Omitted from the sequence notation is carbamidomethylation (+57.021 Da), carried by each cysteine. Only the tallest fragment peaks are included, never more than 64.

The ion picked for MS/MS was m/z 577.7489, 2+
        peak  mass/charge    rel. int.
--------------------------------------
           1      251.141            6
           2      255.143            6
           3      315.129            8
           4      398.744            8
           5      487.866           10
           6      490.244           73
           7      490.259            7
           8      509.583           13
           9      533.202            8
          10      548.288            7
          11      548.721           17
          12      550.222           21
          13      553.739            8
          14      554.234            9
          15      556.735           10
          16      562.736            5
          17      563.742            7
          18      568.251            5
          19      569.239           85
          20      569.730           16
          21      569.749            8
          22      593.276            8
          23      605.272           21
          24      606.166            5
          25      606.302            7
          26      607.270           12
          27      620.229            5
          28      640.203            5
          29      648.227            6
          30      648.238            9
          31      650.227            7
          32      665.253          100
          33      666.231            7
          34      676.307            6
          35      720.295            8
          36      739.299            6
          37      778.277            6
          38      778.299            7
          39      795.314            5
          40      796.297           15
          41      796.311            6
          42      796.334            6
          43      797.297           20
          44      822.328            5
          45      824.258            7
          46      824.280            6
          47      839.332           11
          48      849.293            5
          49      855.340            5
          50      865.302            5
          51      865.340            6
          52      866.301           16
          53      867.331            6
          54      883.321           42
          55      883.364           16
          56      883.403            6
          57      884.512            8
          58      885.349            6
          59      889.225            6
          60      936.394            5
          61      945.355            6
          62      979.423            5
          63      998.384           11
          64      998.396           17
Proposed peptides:
1. RDYDDMSPR (confidence 0.99)
Monoisotopic mass: 1153.4822 Da; Precursor error: +0.9 ppm; Protein match: Heterogeneous nuclear ribonucleoprotein K (HNRNPK, P61978); Location: 278-286; Residues whose order the peaks leave open: P8-R9
Annotation:
ion	m/z
b(5)	665.253
parent-NH3++	569.239
y(4)	490.244
b(7)	883.321
b(4)	550.222
y(5)	605.272
b(7)-NH3	866.301
y(7)	883.364
b(6)	796.297
y(8)	998.384
b(4)-NH3	533.202
y(6)	720.295
y(7)-H2O	865.340
b(6)-H2O	778.277
b(5)-NH3	648.227
y(2)-NH3	255.143
b(7)-H2O	865.302

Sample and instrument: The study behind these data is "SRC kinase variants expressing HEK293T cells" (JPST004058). Species sampled: Homo sapiens. Experimental condition: strain: HEK293T; material: cell lysate; extract: TiO2 phosphopeptide enrichment. Digestion protease: trypsin.